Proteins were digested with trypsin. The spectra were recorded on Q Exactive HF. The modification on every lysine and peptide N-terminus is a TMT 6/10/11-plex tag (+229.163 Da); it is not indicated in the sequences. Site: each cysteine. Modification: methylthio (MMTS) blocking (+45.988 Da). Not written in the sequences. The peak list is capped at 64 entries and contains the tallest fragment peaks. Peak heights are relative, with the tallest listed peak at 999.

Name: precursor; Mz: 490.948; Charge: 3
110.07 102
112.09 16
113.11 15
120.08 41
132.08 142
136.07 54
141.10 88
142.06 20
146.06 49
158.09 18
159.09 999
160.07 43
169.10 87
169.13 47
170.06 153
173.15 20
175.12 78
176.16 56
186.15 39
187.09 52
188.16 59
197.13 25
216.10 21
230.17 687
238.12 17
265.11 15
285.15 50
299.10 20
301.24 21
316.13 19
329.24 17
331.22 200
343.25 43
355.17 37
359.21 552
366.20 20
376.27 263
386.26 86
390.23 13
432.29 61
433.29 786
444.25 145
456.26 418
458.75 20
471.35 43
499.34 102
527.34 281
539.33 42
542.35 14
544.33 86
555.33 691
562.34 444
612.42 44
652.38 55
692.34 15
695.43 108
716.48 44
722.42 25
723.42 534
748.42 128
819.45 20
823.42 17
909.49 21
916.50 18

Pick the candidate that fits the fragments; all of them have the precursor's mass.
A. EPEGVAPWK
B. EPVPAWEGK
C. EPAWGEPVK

EPVPAWEGK (B). Counting the matched b and y ions gives 4 for A, 13 for B and 3 for C.

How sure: 0.99
Peak annotations:
  376.27 y1
  433.29 y2
  562.34 y3
  748.42 y4
  819.45 y5
  916.50 y6
  458.75 y6^2+
  359.21 b1
  456.26 b2
  555.33 b3
  652.38 b4
  723.42 b5
  909.49 b6
  544.33 y3-H2O
  366.20 y4-NH3^2+
  331.22 a1
  527.34 a3
  695.43 a5
  141.10 int PA-CO
  169.10 int PA
  169.13 int PV-CO
  197.13 int PV
  316.13 int WE
  355.17 int PAW
  159.09 Imm-W
  230.17 intact tag